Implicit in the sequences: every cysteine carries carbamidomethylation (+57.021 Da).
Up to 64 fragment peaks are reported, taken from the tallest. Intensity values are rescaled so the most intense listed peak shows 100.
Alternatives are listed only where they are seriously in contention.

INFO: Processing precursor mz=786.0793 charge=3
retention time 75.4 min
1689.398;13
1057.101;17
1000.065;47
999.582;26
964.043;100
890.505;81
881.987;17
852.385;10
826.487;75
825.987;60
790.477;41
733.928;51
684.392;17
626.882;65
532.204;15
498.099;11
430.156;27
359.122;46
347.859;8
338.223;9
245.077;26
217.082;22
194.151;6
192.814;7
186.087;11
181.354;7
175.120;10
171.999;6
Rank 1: DENAFEALVDVIVRPAAGVGGTR
Certainty: 90%
PTMs: none; Molecular formula: C102H166N30O34; Calculated monoisotopic mass: 2355.2183 Da; Matched intensity: 78%; Bonds covered: 10 of 22; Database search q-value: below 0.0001; Protein: Exoribonuclease phosphorolytic domain-containing protein (FUG_LOCUS257789, A0A2H3G415); Residues: 44-66; Order not fixed by the main ion series: D1-E2, V11-T22
Labelled peaks: 964.043 -> y19++ | 890.505 -> y18++ | 826.487 -> y17++ isotope | 626.882 -> y13++ | 825.987 -> y17++ | 733.928 -> y15++ | 359.122 -> b3 | 790.477 -> y16++ | 430.156 -> b4 | 245.077 -> b2 | 217.082 -> a2 | 881.987 -> y18-NH3++ | 684.392 -> y14++ | 186.087 -> int. NA | 175.120 -> y1

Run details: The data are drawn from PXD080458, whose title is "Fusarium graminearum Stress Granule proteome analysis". The sample material stems from Fusarium graminearum. Experimental condition: extract: stress granule-enriched fraction. Proteins were subjected to digestion with trypsin. Mass spectrometer: Q Exactive.